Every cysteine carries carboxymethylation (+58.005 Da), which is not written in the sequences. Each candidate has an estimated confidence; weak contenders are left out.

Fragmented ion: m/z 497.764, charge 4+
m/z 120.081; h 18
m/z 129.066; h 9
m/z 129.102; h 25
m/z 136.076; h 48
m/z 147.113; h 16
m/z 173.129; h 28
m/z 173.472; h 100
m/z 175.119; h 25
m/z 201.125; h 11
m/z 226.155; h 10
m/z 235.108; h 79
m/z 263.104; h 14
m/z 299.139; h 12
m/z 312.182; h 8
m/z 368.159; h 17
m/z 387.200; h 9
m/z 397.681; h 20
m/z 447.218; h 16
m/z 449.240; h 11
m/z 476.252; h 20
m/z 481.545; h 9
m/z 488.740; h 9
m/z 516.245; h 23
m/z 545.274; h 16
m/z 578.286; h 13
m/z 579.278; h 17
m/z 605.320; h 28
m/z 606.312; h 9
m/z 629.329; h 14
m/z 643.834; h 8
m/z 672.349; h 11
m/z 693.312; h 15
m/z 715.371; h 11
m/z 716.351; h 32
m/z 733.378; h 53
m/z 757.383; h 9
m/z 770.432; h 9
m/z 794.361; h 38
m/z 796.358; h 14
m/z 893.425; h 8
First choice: KKVLAQYYTVTDEHHR (secure, 99%)
Molecular formula: C89H138N26O26 | Bond coverage: 9 of 15 | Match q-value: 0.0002 | Protein match: Cell growth-regulating nucleolar protein (LYAR, Q9NX58) | Location: 334-349
Labelled peaks:
129.102,b2++
136.076,Imm-Y
175.119,y1
312.182,y2
397.681,y6++
447.218,y7++
449.240,y3
476.252,internal-LAQY
488.740,y8-H2O++
578.286,y4
579.278,y9++
605.320,b15+++
693.312,y5
794.361,y6
893.425,y7

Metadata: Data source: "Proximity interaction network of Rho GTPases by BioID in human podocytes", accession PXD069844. Source organism: Homo sapiens. Doxycycline-induced BirA-Rho GTPase, 50 uM biotin 16 h, RIPA lysis, streptavidin pulldown, gel stacking band, trypsin digestion, nanoLC 3 h gradient, Orbitrap Fusion HCD, Mascot search. Conditions of this sample: material: immortalized podocytes, streptavidin pulldown; treatment: BioID bait Rac1; genotype: wild type. The proteins underwent trypsin digestion. MS used: Orbitrap Fusion.